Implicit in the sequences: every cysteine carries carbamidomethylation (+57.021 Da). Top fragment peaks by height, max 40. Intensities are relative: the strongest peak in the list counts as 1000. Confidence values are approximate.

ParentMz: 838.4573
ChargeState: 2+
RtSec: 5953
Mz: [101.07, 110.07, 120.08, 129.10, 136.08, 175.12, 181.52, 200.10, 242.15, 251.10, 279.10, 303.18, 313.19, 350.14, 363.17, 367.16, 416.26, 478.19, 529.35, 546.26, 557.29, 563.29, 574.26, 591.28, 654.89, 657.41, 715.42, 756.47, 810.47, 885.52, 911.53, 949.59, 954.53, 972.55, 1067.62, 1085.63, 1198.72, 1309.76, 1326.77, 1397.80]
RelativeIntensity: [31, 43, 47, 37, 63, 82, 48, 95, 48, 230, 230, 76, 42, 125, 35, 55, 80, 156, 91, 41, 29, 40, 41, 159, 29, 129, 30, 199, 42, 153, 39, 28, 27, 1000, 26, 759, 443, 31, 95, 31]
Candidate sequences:
  DYAQLISEVQLIQR [0.99]
Mods: none; Formula: C74H122N20O24; Precursor error: +3.6 ppm; Bond coverage: 12 of 13; Species: Toxoplasma gondii; Order not fixed by the main ion series: D1-Y2
Annotation: {"972.55": "y8", "1085.63": "y9", "1198.72": "y10", "251.10": "a2", "279.10": "b2", "756.47": "y6", "591.28": "b5", "478.19": "b4", "885.52": "y7", "657.41": "y5", "350.14": "b3", "200.10": "int. AQ", "1326.77": "y11", "529.35": "y4", "175.12": "y1", "416.26": "y3", "303.18": "y2", "136.08": "imm(Y)", "242.15": "int. QL", "313.19": "int. AQL", "574.26": "b5-NH3", "563.29": "a5", "363.17": "int. YAQ", "1309.76": "y11-NH3", "101.07": "imm(Q)", "654.89": "y11-H2O^2", "954.53": "y8-H2O", "1067.62": "y9-H2O"}

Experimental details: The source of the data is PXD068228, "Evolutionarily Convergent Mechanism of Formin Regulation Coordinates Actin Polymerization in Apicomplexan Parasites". The sample comes from Toxoplasma gondii ME49. Recorded for this sample: strain: ME49; extract: in-gel tryptic digest. Digested with trypsin. Instrument for these spectra: Orbitrap Eclipse.